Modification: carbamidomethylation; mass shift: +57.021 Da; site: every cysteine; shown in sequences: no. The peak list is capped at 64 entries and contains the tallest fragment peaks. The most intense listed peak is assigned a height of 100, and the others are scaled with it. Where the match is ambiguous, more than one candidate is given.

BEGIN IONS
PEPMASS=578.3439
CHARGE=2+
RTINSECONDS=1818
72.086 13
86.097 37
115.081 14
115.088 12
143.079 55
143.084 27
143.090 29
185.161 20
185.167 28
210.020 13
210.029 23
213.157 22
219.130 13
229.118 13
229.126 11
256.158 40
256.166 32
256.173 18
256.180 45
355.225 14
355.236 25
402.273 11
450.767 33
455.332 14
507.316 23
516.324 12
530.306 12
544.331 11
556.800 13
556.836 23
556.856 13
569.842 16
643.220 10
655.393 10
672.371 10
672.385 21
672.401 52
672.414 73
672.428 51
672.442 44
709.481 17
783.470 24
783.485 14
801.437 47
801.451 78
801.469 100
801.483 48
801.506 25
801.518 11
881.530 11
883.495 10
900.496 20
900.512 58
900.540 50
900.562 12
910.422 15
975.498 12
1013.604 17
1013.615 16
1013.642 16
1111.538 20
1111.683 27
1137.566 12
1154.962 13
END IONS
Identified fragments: 516.324: y4; 672.414: y6 +GV; 801.451: y7 +E; 900.540: y8 +V; 450.767: y8++; 1013.615: y9 +L; 507.316: y9++; 143.084: b1 +[Carbamyl]-V; 256.166: b2 +L; 355.236: b3 +V; 655.393: y6-NH3; 883.495: y8-NH3; 115.088: a1; 569.842: p-NH3++; 86.097: imm L/I
Top candidate: [Carbamyl]-VLVEGVNRVK
Match probability: 0.80
Could also be: none of these (confidence 0.20)
Precursor neutral mass: 1154.673 Da

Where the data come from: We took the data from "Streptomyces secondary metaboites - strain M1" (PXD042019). The sample is from Streptomyces globisporus. Sample details: strain: M1 (rhizosphere isolate); material: mycelium (intracellular proteins); time: 3 days; extract: tryptic/Lys-C peptides of TCA-precipitated protein. The protease used was trypsin. Spectra from TripleTOF 5600.